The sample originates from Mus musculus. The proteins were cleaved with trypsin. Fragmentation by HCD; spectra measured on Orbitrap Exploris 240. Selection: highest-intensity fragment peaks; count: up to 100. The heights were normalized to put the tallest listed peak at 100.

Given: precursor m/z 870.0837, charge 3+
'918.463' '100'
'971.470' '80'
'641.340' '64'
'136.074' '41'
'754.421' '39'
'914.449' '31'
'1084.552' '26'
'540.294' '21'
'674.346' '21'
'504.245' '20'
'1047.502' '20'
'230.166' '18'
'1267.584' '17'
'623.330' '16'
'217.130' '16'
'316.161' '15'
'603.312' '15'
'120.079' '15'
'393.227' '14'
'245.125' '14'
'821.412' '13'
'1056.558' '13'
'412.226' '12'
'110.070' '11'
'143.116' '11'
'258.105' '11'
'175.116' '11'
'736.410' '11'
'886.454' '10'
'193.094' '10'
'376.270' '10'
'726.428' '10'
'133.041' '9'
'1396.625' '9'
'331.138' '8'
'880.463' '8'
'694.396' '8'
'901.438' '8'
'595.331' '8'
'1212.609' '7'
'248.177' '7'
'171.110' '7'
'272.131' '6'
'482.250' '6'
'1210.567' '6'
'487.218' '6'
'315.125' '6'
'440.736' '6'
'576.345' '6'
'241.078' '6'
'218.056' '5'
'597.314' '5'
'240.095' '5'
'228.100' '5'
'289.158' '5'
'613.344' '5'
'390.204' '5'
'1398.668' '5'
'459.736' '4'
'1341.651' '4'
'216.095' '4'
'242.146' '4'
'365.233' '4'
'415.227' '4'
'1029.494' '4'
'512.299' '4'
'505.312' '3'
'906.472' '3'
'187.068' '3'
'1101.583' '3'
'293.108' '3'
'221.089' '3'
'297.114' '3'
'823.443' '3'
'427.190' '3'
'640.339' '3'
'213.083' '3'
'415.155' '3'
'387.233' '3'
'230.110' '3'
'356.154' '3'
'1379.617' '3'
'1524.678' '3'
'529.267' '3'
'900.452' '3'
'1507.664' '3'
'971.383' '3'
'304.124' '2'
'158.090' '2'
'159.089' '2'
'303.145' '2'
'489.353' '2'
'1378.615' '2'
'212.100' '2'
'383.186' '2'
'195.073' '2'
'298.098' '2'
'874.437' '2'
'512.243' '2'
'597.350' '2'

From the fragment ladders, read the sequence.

Neutral precursor mass: 2607.229 Da, from m/z 870.0837 at charge 3+.

Series: y; read from: C-terminus; start: water plus a proton (19.018):
y1 175.116: +156.098 = R
y2 289.158: +114.042 = N
y3 390.204: +101.046 = T
y4 504.245: +114.041 = N
y5 603.312: +99.067 = V
y6 674.346: +71.034 = A
y7 821.412: +147.066 = F
y8 918.463: +97.051 = P
y9 1047.502: +129.039 = E
y10 1210.567: +163.065 = Y
y11 1267.584: +57.017 = G
y12 1396.625: +129.041 = E
y13 1524.678: +128.053 = Q
Spacing between the final y ion and MH+: 1083.56 = a gap, left open

b ions read from the N-terminal end; the starting point is a proton (1.007):
b1 393.227: +392.220 = Y with the terminal +229.16
b2 540.294: +147.067 = F
b3 641.340: +101.046 = T
b4 754.421: +113.081 = L/I
b5 914.449: +160.028 = C(+57.02)
b6 971.470: +57.021 = G
b7 1084.552: +113.082 = L/I
b8 1212.609: +128.057 = Q
b9 1341.651: +129.042 = E
b10 1398.668: +57.017 = G

The peptide assignment is (tmt)-YFTIC(cam)GLQEGYEPFAVNTNR, for which the calculated mass is 2607.263 Da. Caveat: nothing in these steps tells L from I.

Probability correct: 99%
Assigned peaks:
Imm-F: 120.079
Imm-C(cam): 133.041
Imm-Y: 136.074
int(GL-CO): 143.116
y1-NH3: 158.090
int(GL): 171.110
y1: 175.116
int(EG): 187.068
int(GY-CO): 193.094
int(NT): 216.095
int(PF-CO): 217.130
int(C(cam)G): 218.056
int(GY): 221.089
int(QE-CO): 230.110
tag ion: 230.166
int(QE-H2O): 240.095
int(LQ): 242.146
int(PF): 245.125
int(QE): 258.105
y2-NH3: 272.131
y2: 289.158
int(YE): 293.108
int(QEG-H2O): 297.114
int(QEG): 315.125
int(PFA): 316.161
int(IC(cam)G): 331.138
a1: 365.233
y3: 390.204
b1: 393.227
int(PFAV): 415.227
y8^2: 459.736
y4-NH3: 487.218
y4: 504.245
a2: 512.299
int(PFAVN): 529.267
b2: 540.294
y5: 603.312
a3: 613.344
b3-H2O: 623.330
b3: 641.340
y6: 674.346
a4: 726.428
b4-H2O: 736.410
b4: 754.421
y7: 821.412
a5: 886.454
y8-H2O: 900.452
y8-NH3: 901.438
b5: 914.449
y8: 918.463
b6: 971.470
y9-H2O: 1029.494
y9: 1047.502
a7: 1056.558
b7: 1084.552
y10: 1210.567
b8: 1212.609
y11: 1267.584
b9: 1341.651
y12-H2O: 1378.615
y12-H2O M+1: 1379.617
y12: 1396.625
b10: 1398.668
y13-NH3: 1507.664
y13: 1524.678